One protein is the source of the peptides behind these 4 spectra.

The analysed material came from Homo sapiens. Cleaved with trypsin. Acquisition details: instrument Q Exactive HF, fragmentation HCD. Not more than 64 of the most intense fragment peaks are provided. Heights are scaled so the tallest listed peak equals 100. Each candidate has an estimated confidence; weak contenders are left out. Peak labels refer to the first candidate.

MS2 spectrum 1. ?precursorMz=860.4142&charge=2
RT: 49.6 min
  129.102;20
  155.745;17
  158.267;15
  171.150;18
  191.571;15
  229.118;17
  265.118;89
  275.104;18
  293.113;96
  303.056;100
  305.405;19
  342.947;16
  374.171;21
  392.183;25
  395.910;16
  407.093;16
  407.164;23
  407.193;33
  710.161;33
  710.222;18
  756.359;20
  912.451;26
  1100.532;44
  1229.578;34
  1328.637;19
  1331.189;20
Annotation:
y(3) +MEK 407.193
y(6) +FTT 756.359
y(8) +GV 912.451
y(10) +ST 1100.532
y(11) +E 1229.578
y(12) +V 1328.637
b(2) +EY 293.113
b(3) +V 392.183
y(1)-H2O 129.102
b(2)-H2O 275.104
b(3)-H2O 374.171
a(2) 265.118
int VE 229.118
Assignment: EYVVESTGVFTTMEK (prob. 99%)

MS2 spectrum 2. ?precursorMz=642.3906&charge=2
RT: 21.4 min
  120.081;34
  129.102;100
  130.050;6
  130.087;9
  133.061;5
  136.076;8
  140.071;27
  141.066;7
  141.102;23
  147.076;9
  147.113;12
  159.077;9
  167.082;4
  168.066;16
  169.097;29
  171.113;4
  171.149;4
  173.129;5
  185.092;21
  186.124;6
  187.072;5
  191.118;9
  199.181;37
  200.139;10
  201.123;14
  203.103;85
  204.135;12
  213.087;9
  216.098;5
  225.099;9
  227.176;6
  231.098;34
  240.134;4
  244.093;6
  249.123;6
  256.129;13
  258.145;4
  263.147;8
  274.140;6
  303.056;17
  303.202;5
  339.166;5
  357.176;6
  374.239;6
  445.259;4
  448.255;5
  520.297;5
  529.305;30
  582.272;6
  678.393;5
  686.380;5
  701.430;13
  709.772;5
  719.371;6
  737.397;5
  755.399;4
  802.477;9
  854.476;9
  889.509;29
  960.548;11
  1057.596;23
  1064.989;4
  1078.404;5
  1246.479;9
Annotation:
y(1) +K 147.113
y(2) +G 204.135
y(3) +V 303.202
y(4) +A 374.239
y(8) 701.430
y(9) +T 802.477
y(10) +S 889.509
y(10)^2 445.259
y(11) +A 960.548
y(12) +P 1057.596
y(12)^2 529.305
b(2) +II 227.176
y(1)-H2O 129.102
y(1)-NH3 130.087
y(2)-H2O 186.124
y(12)-H2O^2 520.297
a(2) 199.181
int PAS 256.129
int PAST 357.176
Assignment: IIPASTGAAKAVGK (prob. 99%)

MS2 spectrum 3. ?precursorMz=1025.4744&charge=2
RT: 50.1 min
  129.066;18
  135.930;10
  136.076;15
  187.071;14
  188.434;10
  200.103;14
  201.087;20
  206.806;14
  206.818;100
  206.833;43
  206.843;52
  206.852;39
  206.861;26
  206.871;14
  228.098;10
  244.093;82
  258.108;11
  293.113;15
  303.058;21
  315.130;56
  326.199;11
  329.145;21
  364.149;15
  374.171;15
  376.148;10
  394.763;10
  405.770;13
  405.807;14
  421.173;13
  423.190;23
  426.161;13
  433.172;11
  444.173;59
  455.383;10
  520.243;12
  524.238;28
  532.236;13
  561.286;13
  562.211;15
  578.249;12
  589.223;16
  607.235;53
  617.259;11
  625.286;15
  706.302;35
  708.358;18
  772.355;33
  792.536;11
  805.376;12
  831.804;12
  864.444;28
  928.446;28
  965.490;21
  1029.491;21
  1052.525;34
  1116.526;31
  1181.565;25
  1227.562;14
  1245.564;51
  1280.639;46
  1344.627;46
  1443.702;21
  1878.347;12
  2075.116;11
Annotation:
y(3) +M(+15.99)EK 423.190
y(4) +T 524.238
y(5) +T 625.286
y(6) +F 772.355
y(8) +GV 928.446
y(9) +T 1029.491
y(10) +S 1116.526
y(11) +E 1245.564
y(12) +V 1344.627
y(13) +V 1443.702
b(2) +DA 187.071
b(3) +G 244.093
b(4) +A 315.130
b(5) +E 444.173
b(6) +Y 607.235
b(7) +V 706.302
b(8) +V 805.376
y(5)-CH4SO 561.286
y(6)-CH4SO 708.358
y(8)-CH4SO 864.444
y(9)-CH4SO 965.490
y(10)-CH4SO 1052.525
y(11)-CH4SO 1181.565
y(11)-H2O 1227.562
y(12)-CH4SO 1280.639
b(5)-H2O 426.161
b(6)-H2O 589.223
int AG 129.066
int AGA 200.103
int AE 201.087
int GAE 258.108
int EY 293.113
int AGAE 329.145
int AEY 364.149
int GAEY 421.173
Y immonium 136.076
Assignment: DAGAEYVVESTGVFTTM(+15.99)EK (prob. 99%)

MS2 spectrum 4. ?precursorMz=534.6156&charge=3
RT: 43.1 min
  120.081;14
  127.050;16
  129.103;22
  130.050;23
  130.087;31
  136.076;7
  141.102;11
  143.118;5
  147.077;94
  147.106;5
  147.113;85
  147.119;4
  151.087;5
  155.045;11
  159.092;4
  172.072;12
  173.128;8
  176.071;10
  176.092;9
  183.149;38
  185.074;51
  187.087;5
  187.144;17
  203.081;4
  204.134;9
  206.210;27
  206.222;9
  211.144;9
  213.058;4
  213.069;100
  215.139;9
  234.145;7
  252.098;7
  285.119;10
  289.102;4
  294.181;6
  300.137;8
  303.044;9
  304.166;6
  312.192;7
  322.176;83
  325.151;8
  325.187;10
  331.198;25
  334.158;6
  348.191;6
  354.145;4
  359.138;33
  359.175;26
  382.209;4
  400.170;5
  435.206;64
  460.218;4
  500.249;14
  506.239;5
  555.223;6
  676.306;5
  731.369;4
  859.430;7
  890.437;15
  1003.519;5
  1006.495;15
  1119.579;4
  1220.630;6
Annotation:
y(1) +K 147.113
y(2) +S 234.145
y(3) +P 331.198
y(6) +ERD 731.369
y(7) +Q 859.430
y(8) +F 1006.495
y(9) +I 1119.579
y(10) +T 1220.630
b(2) +GN 172.072
b(4) +PI 382.209
y(1)-H2O 129.103
y(1)-NH3 130.087
b(2)-NH3 155.045
b(3)-NH3 252.098
int PIT-H2O 294.181
int PIT 312.192
int NPI 325.187
F immonium 120.081
Assignment: GNPITIFQERDPSK (prob. 99%)

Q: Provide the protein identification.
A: Glyceraldehyde-3-phosphate dehydrogenase (GAPDH, P04406).

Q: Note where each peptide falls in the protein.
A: GNPITIFQERDPSK (71-84), DAGAEYVVESTGVFTTMEK (89-107), EYVVESTGVFTTMEK (93-107), IIPASTGAAKAVGK (206-219).

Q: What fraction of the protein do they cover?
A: covered=47; length=335 residues; coverage=14%